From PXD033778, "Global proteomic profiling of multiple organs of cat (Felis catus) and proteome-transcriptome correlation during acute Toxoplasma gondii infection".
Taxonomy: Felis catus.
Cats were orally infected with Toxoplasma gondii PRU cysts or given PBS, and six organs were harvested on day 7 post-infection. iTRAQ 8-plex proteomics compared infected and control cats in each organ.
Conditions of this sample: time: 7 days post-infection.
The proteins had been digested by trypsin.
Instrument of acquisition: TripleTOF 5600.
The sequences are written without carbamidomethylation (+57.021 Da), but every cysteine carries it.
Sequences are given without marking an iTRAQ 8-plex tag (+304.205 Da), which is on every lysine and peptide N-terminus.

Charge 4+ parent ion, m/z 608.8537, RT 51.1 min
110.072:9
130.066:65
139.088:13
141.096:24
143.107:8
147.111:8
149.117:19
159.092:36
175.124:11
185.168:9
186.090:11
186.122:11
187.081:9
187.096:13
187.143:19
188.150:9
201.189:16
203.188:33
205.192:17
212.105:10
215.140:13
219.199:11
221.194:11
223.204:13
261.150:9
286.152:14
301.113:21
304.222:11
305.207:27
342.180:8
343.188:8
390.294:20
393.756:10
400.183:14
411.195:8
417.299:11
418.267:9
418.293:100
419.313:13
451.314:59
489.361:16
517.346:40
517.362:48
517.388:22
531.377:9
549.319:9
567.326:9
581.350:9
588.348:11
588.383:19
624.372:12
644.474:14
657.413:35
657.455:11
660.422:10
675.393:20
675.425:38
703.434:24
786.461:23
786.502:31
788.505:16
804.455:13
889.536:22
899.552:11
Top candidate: LVWTLVDANVQTLSHK (very likely)
Calculated monoisotopic mass: 2431.4049 Da; Protein: Titin (TTN, A0ABI8A553); Taxon: Felis catus; Neutral mass: 2431.386 Da; Order not fixed by the main ion series: T4-Q11
Peak assignments: immonium H = 110.072 | immonium W = 159.092 | int DAN = 301.113 | a1 = 390.294 | int VDAN = 400.183 | b1 = 418.293 | y1 = 451.314 | a2 = 489.361 | b2 = 517.362 | y2 = 588.383 | y3 = 675.393 | b3 = 703.434 | b4-H2O = 786.461 | y4 = 788.505 | y5 = 889.536 | b5-H2O = 899.552